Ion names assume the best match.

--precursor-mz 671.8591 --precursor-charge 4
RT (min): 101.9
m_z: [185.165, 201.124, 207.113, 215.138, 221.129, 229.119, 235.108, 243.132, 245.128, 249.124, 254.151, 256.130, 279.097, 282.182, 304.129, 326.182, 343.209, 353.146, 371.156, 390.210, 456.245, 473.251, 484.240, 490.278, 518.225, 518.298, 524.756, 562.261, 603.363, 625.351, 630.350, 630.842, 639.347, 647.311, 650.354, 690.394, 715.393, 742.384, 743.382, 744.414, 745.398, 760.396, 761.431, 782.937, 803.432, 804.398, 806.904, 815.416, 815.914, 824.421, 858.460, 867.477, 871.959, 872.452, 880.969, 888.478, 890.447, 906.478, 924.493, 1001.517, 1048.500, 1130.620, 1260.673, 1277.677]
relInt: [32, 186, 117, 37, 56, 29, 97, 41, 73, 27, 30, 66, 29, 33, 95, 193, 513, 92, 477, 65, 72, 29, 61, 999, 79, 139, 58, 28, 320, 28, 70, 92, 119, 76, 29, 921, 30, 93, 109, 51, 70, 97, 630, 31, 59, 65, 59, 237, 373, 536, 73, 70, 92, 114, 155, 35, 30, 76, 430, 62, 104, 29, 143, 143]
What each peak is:
mz,ion
343.209,y3 +PAR
490.278,y4 +F
603.363,y5 +L
690.394,y6 +S
761.431,y7 +A
924.493,y8 +Y
647.311,b5
760.396,b6 +I
1130.620,b9 +KEL
1277.677,b10 +F
639.347,b10^2+
824.421,b14^2+
880.969,b15^2+ +I
326.182,y3-NH3
473.251,y4-NH3
906.478,y8-H2O
890.447,y16-NH3^2+
742.384,b6-H2O
1260.673,b10-NH3
630.350,b10-H2O^2+
815.416,b14-H2O^2+
815.914,b14-NH3^2+
871.959,b15-H2O^2+
872.452,b15-NH3^2+
201.124,int. SL
207.113,int. YA-CO
215.138,int. EL-CO
229.119,int. DI
235.108,int. YA
243.132,int. EL
245.128,int. FP
256.130,int. PAS
371.156,int. PASD
484.240,int. PASDI
518.298,int. KEFI
Candidates, best first:
1) QNKEFIKELFPASDIYASLFPAR: 0.99
Mods: none; Elemental formula: C126H190N30O35; Bonds covered: 11 of 22; From protein: Arginine N-succinyltransferase (MXAN_6454, Q1CYE6); Protein positions: 199-221; Precursor neutral mass: 2683.407 Da; Residues whose order the peaks leave open: Q1-F5, K7-L9, P11-D14, P21-R23

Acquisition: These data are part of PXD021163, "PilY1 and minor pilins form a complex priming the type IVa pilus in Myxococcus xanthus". Biological source: Myxococcus xanthus DK 1622. Experimental condition: strain: DK1622 derivative. Digestion enzyme: trypsin. Analysis was carried out on Q Exactive.